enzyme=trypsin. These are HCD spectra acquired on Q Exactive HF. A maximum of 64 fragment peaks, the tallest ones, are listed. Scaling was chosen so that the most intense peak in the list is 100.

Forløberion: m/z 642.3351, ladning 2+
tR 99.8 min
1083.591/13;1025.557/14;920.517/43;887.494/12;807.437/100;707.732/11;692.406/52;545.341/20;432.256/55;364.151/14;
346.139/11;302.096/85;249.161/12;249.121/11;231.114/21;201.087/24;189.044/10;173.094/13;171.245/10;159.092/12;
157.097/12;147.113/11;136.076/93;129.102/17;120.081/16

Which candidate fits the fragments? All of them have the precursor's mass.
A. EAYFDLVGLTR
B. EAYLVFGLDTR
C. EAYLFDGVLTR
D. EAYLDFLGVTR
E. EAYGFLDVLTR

The answer is D, EAYLDFLGVTR. The matched b and y ions number 5 for A, 5 for B, 6 for C, 8 for D and 5 for E.

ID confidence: near certain, 99%
Fragment matches: [(807.44, "y7"), (136.08, "imm Y"), (432.26, "y4"), (692.41, "y6"), (920.52, "y8"), (201.09, "b2"), (545.34, "y5"), (129.10, "int. GV-CO"), (120.08, "imm F"), (364.15, "b3"), (173.09, "a2"), (1083.59, "y9"), (157.10, "int. GV"), (346.14, "b3-H2O")]